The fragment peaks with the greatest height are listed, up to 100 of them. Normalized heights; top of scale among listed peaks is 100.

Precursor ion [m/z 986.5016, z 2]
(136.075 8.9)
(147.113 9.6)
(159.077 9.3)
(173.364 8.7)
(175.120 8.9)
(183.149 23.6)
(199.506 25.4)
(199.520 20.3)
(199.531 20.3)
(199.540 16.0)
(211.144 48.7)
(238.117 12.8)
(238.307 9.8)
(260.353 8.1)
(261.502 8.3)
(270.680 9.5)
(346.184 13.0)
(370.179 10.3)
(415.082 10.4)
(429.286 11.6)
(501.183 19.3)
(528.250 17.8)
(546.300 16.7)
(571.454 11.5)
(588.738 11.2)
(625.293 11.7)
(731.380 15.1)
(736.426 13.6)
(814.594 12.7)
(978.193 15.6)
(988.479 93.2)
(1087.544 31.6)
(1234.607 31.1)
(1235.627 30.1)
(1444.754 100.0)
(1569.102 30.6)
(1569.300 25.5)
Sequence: C(+39.99)LLGTPLFVQEGQSLNGR
Posterior probability: 70%
Precursor neutral mass: 1970.989 Da
Fragment ions: 1444.754 is y13, 988.479 is y9, 211.144 is int PL, 1087.544 is y10, 1234.607 is y11, 183.149 is int PL-CO, 528.250 is b5, 546.300 is y5, 731.380 is y7, 346.184 is y3, 625.293 is b6, 370.179 is b3, 159.077 is int GT, 175.120 is y1

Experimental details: The sample analysed here came from Schistosoma mansoni. Recorded for this sample: material: esophageal fragment; time: adult, 45 days after mouse infection. Digestion of the proteins employed trypsin.